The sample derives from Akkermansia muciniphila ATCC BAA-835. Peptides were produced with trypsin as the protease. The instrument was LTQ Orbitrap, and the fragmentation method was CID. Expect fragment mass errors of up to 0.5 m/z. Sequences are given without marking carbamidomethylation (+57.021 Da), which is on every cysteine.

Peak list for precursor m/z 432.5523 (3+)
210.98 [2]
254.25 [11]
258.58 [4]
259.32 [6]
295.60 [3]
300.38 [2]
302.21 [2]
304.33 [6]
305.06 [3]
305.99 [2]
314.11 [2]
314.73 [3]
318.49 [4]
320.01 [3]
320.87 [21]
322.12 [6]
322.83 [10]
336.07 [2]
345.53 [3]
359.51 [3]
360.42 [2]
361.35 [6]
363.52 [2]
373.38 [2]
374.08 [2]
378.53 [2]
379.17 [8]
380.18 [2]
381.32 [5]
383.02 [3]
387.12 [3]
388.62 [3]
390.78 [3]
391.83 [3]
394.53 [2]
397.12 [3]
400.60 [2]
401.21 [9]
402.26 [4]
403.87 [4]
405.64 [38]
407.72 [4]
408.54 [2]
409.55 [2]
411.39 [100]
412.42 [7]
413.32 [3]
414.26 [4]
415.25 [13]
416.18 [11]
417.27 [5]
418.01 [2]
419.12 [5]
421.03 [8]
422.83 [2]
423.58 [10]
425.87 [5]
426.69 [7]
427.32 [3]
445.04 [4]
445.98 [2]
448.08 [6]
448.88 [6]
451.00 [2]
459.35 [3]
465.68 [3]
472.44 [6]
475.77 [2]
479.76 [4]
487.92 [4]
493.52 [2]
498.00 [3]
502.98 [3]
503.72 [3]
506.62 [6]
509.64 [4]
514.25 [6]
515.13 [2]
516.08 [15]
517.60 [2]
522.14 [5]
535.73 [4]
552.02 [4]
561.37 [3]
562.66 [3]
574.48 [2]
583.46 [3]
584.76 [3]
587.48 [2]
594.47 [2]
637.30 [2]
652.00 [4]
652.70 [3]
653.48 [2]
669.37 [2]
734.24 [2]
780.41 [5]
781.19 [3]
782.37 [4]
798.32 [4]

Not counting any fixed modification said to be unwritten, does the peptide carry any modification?
Yes, the following: oxidation on M10.

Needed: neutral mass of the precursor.
Multiplying (m/z − 1.00728) by 3 gives a neutral mass of 1294.635 Da.

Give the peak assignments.
379.17 y3 +GM(ox)R | 516.08 y4 +H | 322.83 y5++ +Q | 798.32 y7 +PG | 254.25 b2 +RP | 401.21 b3 +F | 780.41 b7 | 380.18 y3 isotope

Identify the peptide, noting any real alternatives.
RPFPPGQHGM(ox)R
Conf.: almost certain
Other contenders: n/a

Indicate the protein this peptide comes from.
Small ribosomal subunit protein uS4 (rpsD, B2UNG3), residues 29 to 39.

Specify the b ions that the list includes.
b2, b3 and b7.

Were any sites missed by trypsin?
None were missed.